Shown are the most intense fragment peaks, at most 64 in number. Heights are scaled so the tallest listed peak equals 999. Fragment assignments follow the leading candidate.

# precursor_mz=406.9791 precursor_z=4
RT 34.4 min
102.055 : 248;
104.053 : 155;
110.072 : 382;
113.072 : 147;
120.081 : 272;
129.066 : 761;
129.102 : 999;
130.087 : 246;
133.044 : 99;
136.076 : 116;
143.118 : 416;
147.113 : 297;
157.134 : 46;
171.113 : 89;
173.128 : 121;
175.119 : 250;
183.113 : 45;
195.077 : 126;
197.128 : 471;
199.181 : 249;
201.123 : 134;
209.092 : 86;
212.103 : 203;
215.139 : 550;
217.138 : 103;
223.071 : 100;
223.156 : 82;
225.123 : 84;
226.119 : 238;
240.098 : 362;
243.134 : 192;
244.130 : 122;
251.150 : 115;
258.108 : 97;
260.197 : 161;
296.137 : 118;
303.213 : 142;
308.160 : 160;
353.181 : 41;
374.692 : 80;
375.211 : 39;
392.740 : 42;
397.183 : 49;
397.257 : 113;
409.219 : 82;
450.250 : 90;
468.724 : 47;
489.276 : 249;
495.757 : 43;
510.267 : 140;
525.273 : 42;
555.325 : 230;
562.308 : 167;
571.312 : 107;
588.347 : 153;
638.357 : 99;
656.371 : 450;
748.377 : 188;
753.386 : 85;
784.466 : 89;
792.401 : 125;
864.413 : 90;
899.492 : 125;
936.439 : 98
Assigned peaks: a1 at 102.06, Imm-H at 110.07, y1-H2O at 129.10, y1-NH3 at 130.09, y1 at 147.11, b2-H2O at 240.10, b2 at 258.11, y2 at 260.20, int(GTH) at 296.14, b3-H2O at 353.18, y7^2+ at 392.74, int(TGTH) at 397.18, y3 at 397.26, int(GTHL) at 409.22, y8^2+ at 450.25, y5 at 555.33, y10-H2O^2+ at 562.31, y10^2+ at 571.31, y6-H2O at 638.36, y6 at 656.37, y7 at 784.47, y8 at 899.49
First choice: EQIIELDKTGTHLK - high
Molecular formula: C71H121N19O24
Calculated monoisotopic mass: 1623.8832 Da
Precursor mass error: +2.5 ppm
Matched intensity: 39%
Protein's organism: Homo sapiens
Order taken from the database: E1-Q2, E5-L6, G10-T11

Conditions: Species sampled: Homo sapiens. Proteome profiling of primary human endothelial cells and fibroblasts stimulated with interleukin 1-beta, fractionated into secreted, cytoplasmic and nuclear proteins, to define cell type-specific inflammatory signatures. This dataset holds only the nuclear protein fraction of untreated (control) human umbilical vein endothelial cells. Sample conditions: strain: primary human umbilical vein endothelial cells (HUVEC); material: cells; extract: nuclear protein fraction; treatment: untreated control; method: Q Exactive, data-dependent label-free. Enzymatic digestion was performed using trypsin. Which fragmentation method? HCD.